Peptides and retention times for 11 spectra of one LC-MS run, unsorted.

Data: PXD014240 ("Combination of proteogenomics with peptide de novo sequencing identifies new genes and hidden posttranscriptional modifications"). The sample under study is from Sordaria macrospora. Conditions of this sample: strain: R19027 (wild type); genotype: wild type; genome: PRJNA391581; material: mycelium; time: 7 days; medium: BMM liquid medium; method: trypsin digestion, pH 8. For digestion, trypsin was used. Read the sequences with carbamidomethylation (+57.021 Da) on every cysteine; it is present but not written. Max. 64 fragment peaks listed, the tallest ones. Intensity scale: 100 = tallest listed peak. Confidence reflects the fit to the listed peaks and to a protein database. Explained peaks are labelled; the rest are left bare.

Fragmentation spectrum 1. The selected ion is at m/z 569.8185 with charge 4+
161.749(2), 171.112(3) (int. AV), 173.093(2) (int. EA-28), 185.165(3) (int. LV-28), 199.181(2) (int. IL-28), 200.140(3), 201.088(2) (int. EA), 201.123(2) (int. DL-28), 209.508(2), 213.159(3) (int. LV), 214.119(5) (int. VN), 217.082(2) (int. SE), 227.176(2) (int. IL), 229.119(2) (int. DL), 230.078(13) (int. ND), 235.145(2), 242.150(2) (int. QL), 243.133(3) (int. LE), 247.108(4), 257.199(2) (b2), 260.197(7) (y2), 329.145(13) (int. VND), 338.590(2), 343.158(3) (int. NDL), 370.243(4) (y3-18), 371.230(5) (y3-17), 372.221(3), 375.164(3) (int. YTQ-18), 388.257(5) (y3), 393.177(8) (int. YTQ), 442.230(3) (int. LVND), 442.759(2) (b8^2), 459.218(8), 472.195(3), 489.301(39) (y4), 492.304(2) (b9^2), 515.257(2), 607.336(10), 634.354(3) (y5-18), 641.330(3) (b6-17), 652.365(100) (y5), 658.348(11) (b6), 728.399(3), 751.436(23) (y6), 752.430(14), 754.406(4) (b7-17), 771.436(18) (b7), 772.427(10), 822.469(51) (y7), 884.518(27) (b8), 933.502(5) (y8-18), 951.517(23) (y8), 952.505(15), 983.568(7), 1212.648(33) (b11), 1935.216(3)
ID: KKSEANILVNDLEAVYTQLK 0.99
RT: 72.9 min

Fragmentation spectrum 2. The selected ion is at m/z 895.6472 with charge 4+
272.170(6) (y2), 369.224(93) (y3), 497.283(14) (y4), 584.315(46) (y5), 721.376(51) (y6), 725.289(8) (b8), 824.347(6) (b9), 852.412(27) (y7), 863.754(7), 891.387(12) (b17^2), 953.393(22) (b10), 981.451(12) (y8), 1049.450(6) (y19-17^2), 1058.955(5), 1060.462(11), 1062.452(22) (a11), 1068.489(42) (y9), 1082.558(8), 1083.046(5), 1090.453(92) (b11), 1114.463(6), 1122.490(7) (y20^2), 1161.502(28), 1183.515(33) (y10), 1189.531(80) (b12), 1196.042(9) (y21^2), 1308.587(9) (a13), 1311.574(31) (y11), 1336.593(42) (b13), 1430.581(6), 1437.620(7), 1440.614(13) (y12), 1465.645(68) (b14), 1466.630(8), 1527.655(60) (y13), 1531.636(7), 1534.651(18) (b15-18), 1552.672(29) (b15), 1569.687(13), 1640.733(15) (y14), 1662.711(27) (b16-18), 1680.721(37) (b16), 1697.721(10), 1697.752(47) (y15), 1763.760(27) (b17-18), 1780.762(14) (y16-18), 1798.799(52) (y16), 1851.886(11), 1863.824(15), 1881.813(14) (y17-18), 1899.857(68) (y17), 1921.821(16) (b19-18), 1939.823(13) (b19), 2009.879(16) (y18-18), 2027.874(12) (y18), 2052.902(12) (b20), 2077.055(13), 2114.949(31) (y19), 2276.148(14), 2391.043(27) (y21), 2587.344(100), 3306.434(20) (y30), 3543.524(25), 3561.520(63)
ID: SGEGAGEHVEHVFESQTTGLSEQDSEMHSQPPR 0.99
RT: 38.7 min

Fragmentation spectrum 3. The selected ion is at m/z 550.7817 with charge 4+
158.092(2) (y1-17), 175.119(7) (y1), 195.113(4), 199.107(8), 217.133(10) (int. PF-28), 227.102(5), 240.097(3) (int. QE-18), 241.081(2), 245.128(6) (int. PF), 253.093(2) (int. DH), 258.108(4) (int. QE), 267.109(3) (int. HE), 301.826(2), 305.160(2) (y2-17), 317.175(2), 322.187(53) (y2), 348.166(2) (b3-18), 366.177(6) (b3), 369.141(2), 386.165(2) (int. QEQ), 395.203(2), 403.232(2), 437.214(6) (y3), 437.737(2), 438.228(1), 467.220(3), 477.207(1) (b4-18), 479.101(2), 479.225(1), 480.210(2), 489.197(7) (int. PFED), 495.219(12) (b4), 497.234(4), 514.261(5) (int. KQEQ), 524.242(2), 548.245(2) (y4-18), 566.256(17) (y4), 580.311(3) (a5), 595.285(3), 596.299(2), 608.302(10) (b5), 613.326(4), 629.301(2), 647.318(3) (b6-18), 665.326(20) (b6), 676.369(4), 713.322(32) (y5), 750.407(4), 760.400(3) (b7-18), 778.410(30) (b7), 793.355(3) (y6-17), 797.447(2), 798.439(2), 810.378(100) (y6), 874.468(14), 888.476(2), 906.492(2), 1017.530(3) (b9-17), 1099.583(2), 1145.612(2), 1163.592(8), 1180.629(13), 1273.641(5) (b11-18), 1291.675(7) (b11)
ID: LDHELGIKQEQVPFEDFR 0.99
RT: 52.6 min

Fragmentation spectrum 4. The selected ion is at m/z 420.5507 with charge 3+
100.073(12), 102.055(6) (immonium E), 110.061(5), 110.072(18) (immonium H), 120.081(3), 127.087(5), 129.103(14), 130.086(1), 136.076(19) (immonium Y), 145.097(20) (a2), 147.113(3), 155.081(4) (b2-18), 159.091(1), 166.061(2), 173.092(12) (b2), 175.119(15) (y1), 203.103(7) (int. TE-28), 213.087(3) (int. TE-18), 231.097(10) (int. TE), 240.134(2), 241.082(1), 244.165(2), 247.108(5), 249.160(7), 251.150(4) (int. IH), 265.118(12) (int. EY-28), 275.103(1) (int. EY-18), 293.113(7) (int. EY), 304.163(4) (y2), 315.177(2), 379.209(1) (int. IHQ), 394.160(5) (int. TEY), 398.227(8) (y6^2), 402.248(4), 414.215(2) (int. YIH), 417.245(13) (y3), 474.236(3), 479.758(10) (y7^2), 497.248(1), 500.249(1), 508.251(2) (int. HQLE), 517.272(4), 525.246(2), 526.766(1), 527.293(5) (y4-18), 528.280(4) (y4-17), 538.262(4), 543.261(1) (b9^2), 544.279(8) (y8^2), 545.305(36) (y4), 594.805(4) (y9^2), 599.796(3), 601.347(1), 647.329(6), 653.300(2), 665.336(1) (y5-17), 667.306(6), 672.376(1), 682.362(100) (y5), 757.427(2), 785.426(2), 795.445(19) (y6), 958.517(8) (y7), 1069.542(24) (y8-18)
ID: ATEYIHQLER 0.99
RT: 20.3 min

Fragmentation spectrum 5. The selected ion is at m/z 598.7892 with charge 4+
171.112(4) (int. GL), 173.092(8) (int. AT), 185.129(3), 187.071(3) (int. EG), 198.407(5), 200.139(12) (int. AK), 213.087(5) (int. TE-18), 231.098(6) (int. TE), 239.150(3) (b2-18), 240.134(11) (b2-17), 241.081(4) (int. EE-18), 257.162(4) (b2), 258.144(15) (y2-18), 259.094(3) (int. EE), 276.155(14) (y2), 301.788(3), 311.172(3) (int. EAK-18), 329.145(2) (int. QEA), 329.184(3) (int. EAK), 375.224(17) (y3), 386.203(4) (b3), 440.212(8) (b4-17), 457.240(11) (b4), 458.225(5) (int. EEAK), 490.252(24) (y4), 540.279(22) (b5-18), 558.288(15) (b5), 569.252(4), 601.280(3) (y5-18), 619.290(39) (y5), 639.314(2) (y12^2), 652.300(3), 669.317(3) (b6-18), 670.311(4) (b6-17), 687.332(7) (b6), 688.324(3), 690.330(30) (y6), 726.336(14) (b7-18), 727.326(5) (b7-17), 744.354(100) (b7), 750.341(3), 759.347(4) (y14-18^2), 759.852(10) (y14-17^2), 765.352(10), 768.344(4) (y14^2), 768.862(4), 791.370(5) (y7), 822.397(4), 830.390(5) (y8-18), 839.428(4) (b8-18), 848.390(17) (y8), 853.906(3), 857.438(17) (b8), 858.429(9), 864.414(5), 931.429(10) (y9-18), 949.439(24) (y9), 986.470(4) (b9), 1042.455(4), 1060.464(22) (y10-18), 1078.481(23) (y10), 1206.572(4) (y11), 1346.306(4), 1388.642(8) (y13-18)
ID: KQEATEGLEEAKETGTAEDVEK 0.99
RT: 20.2 min

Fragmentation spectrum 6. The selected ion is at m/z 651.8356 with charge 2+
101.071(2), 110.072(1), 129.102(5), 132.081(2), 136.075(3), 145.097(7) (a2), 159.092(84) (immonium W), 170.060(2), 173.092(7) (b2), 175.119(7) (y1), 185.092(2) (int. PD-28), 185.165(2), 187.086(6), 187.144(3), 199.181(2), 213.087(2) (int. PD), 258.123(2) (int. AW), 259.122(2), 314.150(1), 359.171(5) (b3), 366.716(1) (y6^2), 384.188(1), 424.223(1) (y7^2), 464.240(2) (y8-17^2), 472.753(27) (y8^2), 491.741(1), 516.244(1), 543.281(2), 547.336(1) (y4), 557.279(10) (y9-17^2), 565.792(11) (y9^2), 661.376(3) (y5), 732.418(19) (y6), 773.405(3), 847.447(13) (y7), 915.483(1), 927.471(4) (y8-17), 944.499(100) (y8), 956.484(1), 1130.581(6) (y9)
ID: TAWPDANMLKR 0.99
RT: 38.8 min

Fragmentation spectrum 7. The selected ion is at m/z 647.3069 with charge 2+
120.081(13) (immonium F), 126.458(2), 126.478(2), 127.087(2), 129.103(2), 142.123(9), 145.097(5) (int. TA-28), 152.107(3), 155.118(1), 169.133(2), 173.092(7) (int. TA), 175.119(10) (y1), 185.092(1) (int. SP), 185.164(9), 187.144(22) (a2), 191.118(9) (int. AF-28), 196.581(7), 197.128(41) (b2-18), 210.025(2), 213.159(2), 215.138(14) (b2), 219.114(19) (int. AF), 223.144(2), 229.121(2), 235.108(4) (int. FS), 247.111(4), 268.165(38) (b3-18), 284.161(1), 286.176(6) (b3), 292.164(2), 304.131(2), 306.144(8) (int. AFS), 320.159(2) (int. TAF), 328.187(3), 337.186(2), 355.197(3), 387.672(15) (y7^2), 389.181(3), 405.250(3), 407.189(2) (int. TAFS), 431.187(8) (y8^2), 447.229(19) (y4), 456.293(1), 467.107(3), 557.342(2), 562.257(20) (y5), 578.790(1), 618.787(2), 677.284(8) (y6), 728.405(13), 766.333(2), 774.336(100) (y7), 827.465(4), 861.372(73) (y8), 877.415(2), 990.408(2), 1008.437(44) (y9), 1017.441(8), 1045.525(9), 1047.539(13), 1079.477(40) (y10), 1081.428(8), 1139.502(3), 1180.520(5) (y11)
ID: LTAFSPDDNSAR 0.99
RT: 27.9 min

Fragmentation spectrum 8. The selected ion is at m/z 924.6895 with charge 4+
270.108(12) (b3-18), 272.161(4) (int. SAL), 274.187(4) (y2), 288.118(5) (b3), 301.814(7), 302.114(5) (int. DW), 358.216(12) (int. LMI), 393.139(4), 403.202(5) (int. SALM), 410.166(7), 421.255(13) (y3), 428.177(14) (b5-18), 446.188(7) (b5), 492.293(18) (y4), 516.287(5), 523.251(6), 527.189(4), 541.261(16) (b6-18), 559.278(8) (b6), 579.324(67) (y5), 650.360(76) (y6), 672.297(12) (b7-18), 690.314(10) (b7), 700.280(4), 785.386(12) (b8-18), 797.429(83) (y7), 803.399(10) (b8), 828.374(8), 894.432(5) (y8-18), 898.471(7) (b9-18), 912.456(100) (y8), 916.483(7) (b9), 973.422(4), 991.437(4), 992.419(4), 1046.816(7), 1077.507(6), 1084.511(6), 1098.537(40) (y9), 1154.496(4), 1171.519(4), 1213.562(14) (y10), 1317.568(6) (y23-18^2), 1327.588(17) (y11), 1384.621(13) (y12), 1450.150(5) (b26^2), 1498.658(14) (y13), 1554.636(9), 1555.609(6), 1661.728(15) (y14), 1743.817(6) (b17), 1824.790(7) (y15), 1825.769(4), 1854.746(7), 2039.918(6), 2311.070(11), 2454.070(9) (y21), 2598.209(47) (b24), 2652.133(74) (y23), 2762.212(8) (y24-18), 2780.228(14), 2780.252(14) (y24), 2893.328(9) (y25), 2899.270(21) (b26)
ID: GTESALMIIKPTADDAEKYYNGNDWDFASAFVR 0.99
RT: 85.1 min

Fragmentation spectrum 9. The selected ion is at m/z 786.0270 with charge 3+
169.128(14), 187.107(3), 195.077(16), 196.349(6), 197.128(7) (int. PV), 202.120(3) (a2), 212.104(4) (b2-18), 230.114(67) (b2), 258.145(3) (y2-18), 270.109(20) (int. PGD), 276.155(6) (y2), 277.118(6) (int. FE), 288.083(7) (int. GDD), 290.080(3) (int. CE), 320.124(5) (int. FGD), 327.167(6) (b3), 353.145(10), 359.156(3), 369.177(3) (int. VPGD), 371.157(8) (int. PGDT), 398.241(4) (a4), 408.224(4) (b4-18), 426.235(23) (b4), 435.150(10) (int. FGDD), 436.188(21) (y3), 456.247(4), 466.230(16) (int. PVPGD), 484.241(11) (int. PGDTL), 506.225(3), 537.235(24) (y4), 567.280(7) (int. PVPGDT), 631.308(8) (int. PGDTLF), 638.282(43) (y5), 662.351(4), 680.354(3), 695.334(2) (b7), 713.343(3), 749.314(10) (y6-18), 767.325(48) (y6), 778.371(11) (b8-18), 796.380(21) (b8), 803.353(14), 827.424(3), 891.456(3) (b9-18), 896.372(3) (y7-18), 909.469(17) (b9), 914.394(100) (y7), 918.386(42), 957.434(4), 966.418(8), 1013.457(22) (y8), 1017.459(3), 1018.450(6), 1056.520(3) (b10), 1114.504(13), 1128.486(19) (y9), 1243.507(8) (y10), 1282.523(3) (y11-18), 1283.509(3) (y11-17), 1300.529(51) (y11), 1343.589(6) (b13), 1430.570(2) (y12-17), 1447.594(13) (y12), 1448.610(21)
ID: TQPVPGDTLFGDDVFETTCEK 0.99
RT: 73.5 min

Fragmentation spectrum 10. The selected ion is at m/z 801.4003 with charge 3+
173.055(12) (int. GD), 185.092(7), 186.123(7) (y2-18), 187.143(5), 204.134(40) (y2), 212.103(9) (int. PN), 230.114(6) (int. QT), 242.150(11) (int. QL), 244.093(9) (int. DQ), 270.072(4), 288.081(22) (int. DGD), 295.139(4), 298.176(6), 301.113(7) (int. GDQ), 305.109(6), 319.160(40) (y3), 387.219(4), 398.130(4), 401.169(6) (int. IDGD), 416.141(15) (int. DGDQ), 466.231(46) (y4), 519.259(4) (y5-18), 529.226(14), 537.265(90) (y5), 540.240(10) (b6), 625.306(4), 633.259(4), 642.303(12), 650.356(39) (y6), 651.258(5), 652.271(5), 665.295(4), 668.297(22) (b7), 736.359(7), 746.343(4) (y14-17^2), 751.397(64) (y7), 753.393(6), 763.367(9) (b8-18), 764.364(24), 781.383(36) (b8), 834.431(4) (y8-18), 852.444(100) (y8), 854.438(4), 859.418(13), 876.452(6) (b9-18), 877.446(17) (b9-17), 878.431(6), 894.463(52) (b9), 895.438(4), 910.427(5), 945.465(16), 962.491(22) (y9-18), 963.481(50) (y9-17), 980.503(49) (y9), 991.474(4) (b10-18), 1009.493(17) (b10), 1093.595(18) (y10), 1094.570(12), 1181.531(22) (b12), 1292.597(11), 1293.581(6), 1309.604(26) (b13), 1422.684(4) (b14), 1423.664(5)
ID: VGDGPNQLIDGDQLQTTIAFDGK 0.99
RT: 73.7 min

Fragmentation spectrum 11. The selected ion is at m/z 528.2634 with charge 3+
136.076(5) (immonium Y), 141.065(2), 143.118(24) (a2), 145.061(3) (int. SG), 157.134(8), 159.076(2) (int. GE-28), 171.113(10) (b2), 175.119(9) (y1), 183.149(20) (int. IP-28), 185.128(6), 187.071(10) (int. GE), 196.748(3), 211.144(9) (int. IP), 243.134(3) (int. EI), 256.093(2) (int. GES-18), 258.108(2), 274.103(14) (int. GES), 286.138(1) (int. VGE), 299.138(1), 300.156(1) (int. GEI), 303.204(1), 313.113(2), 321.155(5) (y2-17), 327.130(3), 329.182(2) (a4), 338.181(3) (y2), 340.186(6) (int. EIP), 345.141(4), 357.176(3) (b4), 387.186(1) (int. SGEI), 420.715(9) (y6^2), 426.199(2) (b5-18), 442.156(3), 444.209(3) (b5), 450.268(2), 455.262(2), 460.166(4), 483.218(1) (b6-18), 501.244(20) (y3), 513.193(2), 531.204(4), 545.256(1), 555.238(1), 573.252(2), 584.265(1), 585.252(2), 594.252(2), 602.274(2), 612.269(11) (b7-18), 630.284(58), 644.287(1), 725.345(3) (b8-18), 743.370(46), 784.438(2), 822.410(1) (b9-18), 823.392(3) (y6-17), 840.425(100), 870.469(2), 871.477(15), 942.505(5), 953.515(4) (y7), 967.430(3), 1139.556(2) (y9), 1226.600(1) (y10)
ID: AVGESGEIPLEYYR 0.99
RT: 53.9 min